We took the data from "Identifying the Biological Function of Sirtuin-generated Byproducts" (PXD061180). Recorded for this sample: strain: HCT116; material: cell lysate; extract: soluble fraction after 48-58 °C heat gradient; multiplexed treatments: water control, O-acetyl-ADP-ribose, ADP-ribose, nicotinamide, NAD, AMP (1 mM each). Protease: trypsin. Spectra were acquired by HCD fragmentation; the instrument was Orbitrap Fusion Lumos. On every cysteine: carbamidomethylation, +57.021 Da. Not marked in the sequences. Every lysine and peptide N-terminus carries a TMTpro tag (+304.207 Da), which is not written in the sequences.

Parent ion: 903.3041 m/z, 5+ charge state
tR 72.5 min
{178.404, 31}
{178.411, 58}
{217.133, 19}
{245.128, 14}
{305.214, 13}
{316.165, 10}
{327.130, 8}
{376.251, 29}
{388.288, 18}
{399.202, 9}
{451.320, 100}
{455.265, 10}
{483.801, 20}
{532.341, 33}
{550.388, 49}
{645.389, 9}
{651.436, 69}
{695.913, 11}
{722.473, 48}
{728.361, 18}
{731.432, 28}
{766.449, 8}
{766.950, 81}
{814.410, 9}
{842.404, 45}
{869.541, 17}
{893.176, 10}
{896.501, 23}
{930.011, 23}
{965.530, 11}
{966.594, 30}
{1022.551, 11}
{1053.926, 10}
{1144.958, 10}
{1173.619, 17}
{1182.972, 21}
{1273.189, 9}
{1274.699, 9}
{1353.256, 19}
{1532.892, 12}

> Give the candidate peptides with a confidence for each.
APASKPETAAPNDANGTAKPPFLSGENPFATVK - 99%

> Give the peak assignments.
y1 (451.320); y2 (550.388); y3 (651.436); y4 (722.473); y5 (869.541); y6 (966.594); y6++ (483.801); b1 (376.251); b5++ (532.341); b7++ (645.389); b8++ (695.913); b9++ (731.432); b10 (1532.892); b10++ (766.950); b13++ (930.011); b14++ (965.530); b15++ (1022.551); b19++ (1353.256); b23+++ (1053.926); b26+++ (1144.958); b27+++ (1182.972); internal PF-CO (217.133); internal PF (245.128); internal PFA (316.165); internal PND (327.130); internal PPFL (455.265); cleaved tag (305.214)